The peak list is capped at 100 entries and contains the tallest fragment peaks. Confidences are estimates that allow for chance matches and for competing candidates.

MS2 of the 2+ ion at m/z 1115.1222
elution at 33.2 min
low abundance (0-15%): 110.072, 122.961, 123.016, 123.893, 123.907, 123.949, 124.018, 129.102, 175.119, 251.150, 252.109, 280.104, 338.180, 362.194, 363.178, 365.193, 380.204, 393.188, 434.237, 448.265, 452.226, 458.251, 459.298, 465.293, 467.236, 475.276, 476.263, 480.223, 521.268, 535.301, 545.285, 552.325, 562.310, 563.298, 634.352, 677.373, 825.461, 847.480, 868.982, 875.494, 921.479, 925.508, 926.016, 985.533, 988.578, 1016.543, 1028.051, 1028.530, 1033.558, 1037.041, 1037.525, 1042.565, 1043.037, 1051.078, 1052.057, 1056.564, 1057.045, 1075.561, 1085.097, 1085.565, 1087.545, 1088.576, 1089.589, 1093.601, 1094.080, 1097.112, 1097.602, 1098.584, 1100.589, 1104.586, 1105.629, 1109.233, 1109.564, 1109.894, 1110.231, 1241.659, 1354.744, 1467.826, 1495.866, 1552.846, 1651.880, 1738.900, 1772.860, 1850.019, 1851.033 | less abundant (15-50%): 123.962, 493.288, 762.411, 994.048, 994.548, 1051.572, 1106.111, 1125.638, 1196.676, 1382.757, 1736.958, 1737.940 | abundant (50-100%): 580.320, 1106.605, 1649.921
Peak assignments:
y1	175.119
y4	434.237
y5	521.268
y6	634.352
y7	762.411
y8	875.494
y9	988.578
y10	1125.638
y11	1196.676
y12	1382.757
y15	1649.921
y15 2+	825.461
y16	1736.958
y16 2+	868.982
y17	1850.019
y18 2+	994.048
y19 2+	1051.078
b3	380.204
b4	493.288
b5	580.320
b6	677.373
b8	847.480
b9	1033.558
b10	1104.586
b11	1241.659
b12	1354.744
b13	1467.826
y18-NH3 2+	985.533
y19-NH3 2+	1042.565
b3-H2O	362.194
b3-NH3	363.178
b4-H2O	475.276
b4-NH3	476.263
b5-H2O	562.310
b5-NH3	563.298
a4	465.293
a5	552.325
p-H2O 2+	1106.111
p-NH3 2+	1106.605
int(HL)	251.150
int(NH)	252.109
int(HLS)	338.180
int(NHL)	365.193
int(NHLS)	452.226
imm. H	110.072
y18 2+ iso1	994.548
y19 2+ iso1	1051.572
y17 iso1	1851.033
Rank 1: KNHLSPGLWAHLIQLSGTTR, very strong
Modifications: none
Molecular formula: C100H161N31O27
Mass error: +5.4 ppm
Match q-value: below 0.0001
Taxon: Akkermansia muciniphila
Residues the ladder does not order: G7-L8, G17-T19

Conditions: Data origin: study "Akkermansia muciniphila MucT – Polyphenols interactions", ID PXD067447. organism=Akkermansia muciniphila ATCC BAA-835. Conditions of this sample: strain: MucT (ATCC BAA-835); material: cells; medium: basal medium; treatment: vehicle control; time: 21 h. Enzymatic digestion was performed using trypsin. Peptides were fragmented with HCD and the spectra were recorded on Orbitrap Exploris 480.